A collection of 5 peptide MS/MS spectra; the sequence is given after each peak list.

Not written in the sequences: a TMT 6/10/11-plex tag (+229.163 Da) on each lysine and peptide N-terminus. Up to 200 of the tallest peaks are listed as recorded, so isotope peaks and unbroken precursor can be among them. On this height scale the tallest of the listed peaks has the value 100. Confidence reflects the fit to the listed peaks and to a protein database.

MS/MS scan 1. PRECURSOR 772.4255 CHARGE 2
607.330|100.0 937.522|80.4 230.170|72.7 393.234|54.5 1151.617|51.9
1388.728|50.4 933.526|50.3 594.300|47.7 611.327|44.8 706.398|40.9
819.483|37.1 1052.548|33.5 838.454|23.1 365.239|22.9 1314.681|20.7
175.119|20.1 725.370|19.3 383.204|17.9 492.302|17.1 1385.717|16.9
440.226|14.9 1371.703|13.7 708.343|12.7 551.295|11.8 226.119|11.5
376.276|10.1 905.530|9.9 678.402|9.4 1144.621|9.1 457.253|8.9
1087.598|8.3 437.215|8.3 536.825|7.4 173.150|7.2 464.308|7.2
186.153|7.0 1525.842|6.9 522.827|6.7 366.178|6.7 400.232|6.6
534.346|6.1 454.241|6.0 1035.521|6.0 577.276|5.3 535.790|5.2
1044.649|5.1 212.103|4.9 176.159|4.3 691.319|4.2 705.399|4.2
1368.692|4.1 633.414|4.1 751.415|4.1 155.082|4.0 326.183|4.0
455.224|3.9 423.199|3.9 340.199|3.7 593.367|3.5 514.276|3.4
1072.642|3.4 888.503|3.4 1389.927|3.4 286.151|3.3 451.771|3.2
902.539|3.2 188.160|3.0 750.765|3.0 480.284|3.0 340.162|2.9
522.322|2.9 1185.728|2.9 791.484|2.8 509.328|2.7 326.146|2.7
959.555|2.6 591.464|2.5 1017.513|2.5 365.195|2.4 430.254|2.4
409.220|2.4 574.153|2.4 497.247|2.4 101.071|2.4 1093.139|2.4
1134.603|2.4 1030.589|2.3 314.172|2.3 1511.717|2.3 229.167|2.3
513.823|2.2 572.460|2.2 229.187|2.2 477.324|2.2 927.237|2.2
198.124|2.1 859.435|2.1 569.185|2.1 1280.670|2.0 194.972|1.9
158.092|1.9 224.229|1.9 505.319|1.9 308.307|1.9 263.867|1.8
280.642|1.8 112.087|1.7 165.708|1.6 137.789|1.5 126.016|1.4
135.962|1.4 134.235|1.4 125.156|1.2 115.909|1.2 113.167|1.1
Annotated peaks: y(1) 175.119, y(3) 400.232, y(4) 457.253, y(5) 514.276, y(6) 611.327, y(7) 725.370, y(8) 838.454, y(9) 937.522, y(10) 1052.548, y(11) 1151.617, b(1) 393.234, b(2) 492.302, b(3) 607.330, b(4) 706.398, b(5) 819.483, b(6) 933.526, b(8) 1087.598, b(9) 1144.621, y(1)-17 158.092, y(2)-17 286.151, y(3)-17 383.204, y(4)-17 440.226, y(5)-17 497.247, y(6)-17 594.300, y(7)-17 708.343, y(10)-17 1035.521, a(1) 365.239, a(2) 464.308, a(4) 678.402, a(5) 791.484, a(6) 905.530, PG internal 155.082, PQ-28 internal 198.124, NP internal 212.103, PQ internal 226.119, VDV internal 314.172, NPGG internal 326.146, GGPQ internal 340.162, PGGPQ internal 437.215, imm. Q 101.071, imm. R-17 112.087, intact tag 230.170
Rank 1: YVDVLNPGGPQR (99%)
Modified residues: only the fixed ones

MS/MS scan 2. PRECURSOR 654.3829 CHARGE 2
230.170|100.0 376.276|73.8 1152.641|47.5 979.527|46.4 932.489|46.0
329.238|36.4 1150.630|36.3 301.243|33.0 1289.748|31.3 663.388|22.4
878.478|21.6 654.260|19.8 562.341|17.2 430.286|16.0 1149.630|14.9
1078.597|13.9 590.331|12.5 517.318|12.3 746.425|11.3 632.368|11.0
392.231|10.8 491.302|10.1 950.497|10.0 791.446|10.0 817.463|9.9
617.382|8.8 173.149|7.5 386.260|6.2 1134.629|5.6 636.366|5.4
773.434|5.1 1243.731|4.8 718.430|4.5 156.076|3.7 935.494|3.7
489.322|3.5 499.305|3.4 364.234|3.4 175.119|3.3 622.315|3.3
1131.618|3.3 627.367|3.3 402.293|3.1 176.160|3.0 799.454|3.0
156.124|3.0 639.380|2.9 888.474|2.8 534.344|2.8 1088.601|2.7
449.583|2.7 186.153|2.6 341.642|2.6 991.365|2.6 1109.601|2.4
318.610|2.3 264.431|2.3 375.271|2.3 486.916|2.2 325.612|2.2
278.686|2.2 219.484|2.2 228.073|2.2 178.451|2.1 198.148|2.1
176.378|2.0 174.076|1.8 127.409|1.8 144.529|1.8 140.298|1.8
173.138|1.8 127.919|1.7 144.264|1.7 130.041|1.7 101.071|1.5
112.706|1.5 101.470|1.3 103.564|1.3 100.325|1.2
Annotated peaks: y(1) 376.276, y(2) 491.302, y(3) 562.341, y(4) 663.388, y(5) 791.446, y(6) 878.478, y(7) 979.527, b(1) 329.238, b(2) 430.286, b(3) 517.318, b(5) 746.425, b(6) 817.463, b(7) 932.489, y(5)-18 773.434, b(3)-18 499.305, b(4)-18 627.367, b(6)-18 799.454, a(1) 301.243, a(2) 402.293, a(3) 489.322, a(5) 718.430, imm. Q 101.071, intact tag 230.170
Rank 1: VTSQTADK (99%)
Modified residues: only the fixed ones

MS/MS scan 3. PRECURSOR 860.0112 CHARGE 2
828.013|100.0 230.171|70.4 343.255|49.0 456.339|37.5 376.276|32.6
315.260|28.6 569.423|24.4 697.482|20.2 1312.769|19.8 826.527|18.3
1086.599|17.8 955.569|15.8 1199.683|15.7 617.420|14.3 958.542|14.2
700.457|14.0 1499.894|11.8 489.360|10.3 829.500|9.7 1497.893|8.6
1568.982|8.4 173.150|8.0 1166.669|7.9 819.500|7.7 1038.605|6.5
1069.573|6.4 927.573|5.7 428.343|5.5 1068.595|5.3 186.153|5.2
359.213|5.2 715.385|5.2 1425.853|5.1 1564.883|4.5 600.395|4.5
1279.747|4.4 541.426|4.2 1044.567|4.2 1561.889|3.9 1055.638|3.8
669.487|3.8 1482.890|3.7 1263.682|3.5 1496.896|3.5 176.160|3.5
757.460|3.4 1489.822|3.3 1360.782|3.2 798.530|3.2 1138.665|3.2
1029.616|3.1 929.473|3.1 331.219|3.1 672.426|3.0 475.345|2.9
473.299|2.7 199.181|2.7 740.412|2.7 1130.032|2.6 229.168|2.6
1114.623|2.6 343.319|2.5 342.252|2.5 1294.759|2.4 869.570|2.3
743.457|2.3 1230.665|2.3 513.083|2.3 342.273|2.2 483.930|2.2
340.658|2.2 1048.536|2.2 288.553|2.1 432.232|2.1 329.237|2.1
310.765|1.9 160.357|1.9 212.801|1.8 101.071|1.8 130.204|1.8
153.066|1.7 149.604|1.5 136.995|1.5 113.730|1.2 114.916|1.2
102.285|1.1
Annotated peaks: y(1) 376.276, y(2) 489.360, y(3) 617.420, y(8) 1263.682, b(1) 343.255, b(2) 456.339, b(3) 569.423, b(4) 697.482, b(5) 826.527, b(6) 955.569, b(8) 1230.665, y(3)-17 600.395, y(4)-64 700.457, y(5)-64 829.500, y(6)-64 958.542, y(7)-64 1086.599, y(8)-64 1199.683, y(9)-64 1312.769, b(7)-64 1038.605, b(8)-64 1166.669, b(9)-64 1279.747, a(1) 315.260, a(2) 428.343, a(3) 541.426, a(4) 669.487, a(5) 798.530, a(6) 927.573, prec-64^2+ 828.013, imm. Q 101.071, intact tag 230.171
Rank 1: IIIQEEM[Oxidation]QLK (99%)
Modified residues: oxidation on M7

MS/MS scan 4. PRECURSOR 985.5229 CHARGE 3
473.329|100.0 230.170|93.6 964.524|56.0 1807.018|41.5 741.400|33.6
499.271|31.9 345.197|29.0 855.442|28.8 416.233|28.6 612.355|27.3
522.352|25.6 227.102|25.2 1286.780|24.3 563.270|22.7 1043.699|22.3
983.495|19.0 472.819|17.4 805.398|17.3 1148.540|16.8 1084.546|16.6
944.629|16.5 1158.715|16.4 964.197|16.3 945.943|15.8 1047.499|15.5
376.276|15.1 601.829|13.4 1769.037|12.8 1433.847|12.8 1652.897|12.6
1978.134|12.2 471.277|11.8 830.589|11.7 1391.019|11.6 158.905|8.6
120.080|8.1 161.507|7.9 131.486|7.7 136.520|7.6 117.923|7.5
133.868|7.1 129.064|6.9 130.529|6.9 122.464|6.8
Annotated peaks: y(1) 376.276, y(2) 473.329, y(3) 830.589, y(4) 944.629, y(4)^2+ 472.819, y(5) 1043.699, y(5)^2+ 522.352, y(6) 1158.715, y(7) 1286.780, y(8) 1433.847, y(11) 1807.018, b(1) 345.197, b(2) 416.233, b(3) 563.270, b(5) 805.398, b(7) 1047.499, b(8) 1148.540, b(3)-64 499.271, b(4)-64 612.355, b(5)-64 741.400, b(6)-64 855.442, b(7)-64 983.495, b(8)-64 1084.546, PE internal 227.102, imm. F 120.080, intact tag 230.170
Rank 1: DAM[Oxidation]LENQTPEFFQDVNKPK (99%)
Modified residues: oxidation on M3

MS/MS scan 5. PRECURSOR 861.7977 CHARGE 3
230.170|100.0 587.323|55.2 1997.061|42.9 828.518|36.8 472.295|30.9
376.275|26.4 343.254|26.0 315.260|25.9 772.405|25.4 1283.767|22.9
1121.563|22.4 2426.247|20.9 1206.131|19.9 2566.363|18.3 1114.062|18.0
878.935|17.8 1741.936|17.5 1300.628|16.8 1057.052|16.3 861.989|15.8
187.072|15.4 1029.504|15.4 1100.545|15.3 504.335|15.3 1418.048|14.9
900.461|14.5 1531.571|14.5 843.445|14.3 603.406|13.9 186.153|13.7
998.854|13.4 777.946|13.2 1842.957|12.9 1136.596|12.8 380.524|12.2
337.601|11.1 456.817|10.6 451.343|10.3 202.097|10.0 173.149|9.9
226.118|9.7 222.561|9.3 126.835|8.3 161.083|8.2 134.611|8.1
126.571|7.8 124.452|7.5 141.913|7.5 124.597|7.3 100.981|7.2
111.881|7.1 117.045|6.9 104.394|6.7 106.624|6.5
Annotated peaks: y(1) 376.275, y(2) 504.335, y(3) 603.406, y(5) 828.518, y(9) 1283.767, y(12)^2+ 777.946, y(17) 1997.061, b(1) 343.254, b(2) 472.295, b(3) 587.323, b(5) 772.405, b(6) 843.445, b(7) 900.461, b(8) 1029.504, b(9) 1100.545, b(11) 1300.628, a(1) 315.260, GE internal 187.072, PQ internal 226.118, intact tag 230.170
Rank 1: LEDGQAGEAAELGERPQVQK (99%)
Modified residues: only the fixed ones

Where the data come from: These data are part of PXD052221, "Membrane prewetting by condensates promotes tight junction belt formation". The sample analysed here came from Canis lupus familiaris. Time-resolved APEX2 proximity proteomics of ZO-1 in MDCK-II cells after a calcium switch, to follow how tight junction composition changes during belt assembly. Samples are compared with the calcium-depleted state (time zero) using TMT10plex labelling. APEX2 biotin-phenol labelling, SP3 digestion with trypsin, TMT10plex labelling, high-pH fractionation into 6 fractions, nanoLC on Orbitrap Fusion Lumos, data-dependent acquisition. The peptides result from digestion with trypsin. The data come from Orbitrap Fusion Lumos.